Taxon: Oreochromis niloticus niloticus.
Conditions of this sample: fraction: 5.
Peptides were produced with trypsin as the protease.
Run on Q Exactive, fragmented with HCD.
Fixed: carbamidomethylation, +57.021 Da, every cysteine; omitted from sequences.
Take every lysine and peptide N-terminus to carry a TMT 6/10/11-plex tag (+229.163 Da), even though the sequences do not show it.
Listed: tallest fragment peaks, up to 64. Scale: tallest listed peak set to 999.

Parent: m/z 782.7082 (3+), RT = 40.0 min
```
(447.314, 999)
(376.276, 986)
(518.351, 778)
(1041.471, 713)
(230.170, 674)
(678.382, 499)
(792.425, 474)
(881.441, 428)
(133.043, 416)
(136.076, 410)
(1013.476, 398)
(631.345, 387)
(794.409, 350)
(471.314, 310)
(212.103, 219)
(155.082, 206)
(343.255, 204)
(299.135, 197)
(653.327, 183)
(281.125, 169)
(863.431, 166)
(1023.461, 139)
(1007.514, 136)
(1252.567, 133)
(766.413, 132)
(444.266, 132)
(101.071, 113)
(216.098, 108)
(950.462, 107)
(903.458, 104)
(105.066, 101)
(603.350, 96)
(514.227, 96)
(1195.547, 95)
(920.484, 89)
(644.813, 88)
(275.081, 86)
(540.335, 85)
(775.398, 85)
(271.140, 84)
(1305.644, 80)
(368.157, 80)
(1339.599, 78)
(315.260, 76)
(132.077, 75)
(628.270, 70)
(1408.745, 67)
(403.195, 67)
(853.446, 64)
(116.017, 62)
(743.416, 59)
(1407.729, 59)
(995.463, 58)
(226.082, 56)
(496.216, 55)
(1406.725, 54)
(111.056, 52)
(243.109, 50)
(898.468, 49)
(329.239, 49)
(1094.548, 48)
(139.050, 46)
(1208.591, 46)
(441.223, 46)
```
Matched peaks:
| m/z | ion |
|---|---|
| 376.276 | y(1) |
| 447.314 | y(2) |
| 518.351 | y(3) |
| 678.382 | y(4) |
| 792.425 | y(5) |
| 920.484 | y(6) |
| 1007.514 | y(7) |
| 1094.548 | y(8) |
| 1208.591 | y(10) |
| 1305.644 | y(11) |
| 653.327 | y(11)^2 |
| 343.255 | b(1) |
| 471.314 | b(2) |
| 631.345 | b(3) |
| 794.409 | b(4) |
| 881.441 | b(5) |
| 1041.471 | b(6) |
| 1195.547 | b(8) |
| 1252.567 | b(9) |
| 1339.599 | b(10) |
| 775.398 | y(5)-NH3 |
| 903.458 | y(6)-NH3 |
| 644.813 | y(11)-NH3^2 |
| 863.431 | b(5)-H2O |
| 1023.461 | b(6)-H2O |
| 315.260 | a(1) |
| 603.350 | a(3) |
| 766.413 | a(4) |
| 853.446 | a(5) |
| 1013.476 | a(6) |
| 155.082 | PG internal |
| 212.103 | PGG internal |
| 216.098 | SQ internal |
| 243.109 | QN internal |
| 275.081 | NC internal |
| 299.135 | PGGS internal |
| 514.227 | PGGSSQ internal |
| 101.071 | immonium Q |
| 133.043 | immonium C(cam) |
| 136.076 | immonium Y |
| 230.170 | tag ion |
Best candidate: LQCYSCPGGSSQNCAAK
ID confidence: very high
Modifications: only the fixed ones
Elemental formula: C90[13C]8H158N26[15N]2O32S3
Calculated mass: 2345.0968 Da
Precursor error: +2.5 ppm
Bonds covered: 16 of 16
From protein: CD59 glycoprotein (LOC100703096, A0A669DI02)
Position in protein: 8-24